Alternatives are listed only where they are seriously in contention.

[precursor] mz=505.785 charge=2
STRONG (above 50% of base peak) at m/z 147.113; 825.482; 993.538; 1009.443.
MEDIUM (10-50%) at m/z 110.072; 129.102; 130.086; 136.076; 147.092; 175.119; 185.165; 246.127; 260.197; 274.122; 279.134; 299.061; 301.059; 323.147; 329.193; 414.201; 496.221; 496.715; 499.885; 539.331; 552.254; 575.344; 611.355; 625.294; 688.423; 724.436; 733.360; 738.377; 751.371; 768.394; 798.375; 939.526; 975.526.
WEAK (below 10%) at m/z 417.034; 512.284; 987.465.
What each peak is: 147.113 y1, 260.197 y2, 575.344 y5, 688.423 y6, 825.482 y7, 939.526 y8, 323.147 b3, 751.371 b7, 129.102 y1-H2O, 130.086 y1-NH3, 733.360 b7-H2O, 110.072 Imm-H
Putative peptide: ANHIESVIK
P(correct): 99%
Mods: none; Elemental formula: C44H75N13O14; Matched intensity: 41%; Bonds covered: 6 of 8; Taxon: Homo sapiens; Precursor neutral mass: 1009.555 Da; Order taken from the database: E5-V7

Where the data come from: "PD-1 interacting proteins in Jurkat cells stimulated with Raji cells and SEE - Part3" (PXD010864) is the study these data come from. Source species: Homo sapiens. Enzymatic digestion was performed using trypsin. The instrument was Orbitrap Fusion Lumos. Fragments with a clear isotope pattern were recalculated as singly charged ions.